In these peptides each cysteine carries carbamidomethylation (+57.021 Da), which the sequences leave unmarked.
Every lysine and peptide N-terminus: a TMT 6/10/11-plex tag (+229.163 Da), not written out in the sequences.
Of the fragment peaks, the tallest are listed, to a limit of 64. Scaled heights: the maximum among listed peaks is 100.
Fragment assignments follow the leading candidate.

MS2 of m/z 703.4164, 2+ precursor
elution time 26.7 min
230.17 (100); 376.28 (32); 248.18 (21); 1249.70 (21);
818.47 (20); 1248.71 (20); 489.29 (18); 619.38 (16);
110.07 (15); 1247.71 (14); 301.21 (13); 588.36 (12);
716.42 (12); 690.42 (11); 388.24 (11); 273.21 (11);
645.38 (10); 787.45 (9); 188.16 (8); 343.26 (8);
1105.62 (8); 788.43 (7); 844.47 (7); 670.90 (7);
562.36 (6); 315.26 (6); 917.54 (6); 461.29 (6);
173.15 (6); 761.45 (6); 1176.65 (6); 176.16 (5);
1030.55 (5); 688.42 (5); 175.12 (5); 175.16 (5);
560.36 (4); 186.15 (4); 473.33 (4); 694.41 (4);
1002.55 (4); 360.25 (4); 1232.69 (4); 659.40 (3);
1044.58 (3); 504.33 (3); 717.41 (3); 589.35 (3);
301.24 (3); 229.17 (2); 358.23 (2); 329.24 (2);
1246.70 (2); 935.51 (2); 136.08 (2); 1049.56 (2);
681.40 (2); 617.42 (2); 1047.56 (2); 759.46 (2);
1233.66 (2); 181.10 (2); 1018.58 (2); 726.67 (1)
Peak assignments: 230.17 cleaved tag, 273.21 a1, 301.21 b1, 360.25 a2, 376.28 y1, 388.24 b2, 461.29 a3, 489.29 b3, 560.36 a4, 562.36 y2, 588.36 b4, 619.38 y3, 645.38 b5, 688.42 a6, 690.42 y4, 694.41 prec-H2O²⁺, 716.42 b6, 759.46 a7, 761.45 y5, 787.45 b7, 818.47 y6, 844.47 b8, 917.54 y7, 1018.58 y8, 1030.55 b9, 1105.62 y9
Peptide call: ASTVGAAGWK (confidence 0.99)
Mods: only the fixed ones
Monoisotopic mass: 1404.8131 Da
Mass error: +3.7 ppm
Cleavages seen: 9 of 9
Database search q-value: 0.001
Source protein: Deoxyuridine 5'-triphosphate nucleotidohydrolase, mitochondrial (DUT, P33316)
Neutral mass: 1404.818 Da
Order not shown by the fragments: none

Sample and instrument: The origin of the sample is Homo sapiens. Sample details: run type: fraction series; material: synovial tissue; mixed groups: rheumatoid arthritis pools and osteoarthritis pools; extract: high pH reversed-phase peptide fraction. The peptides result from digestion with trypsin. The instrument was Q Exactive, and the fragmentation method was HCD.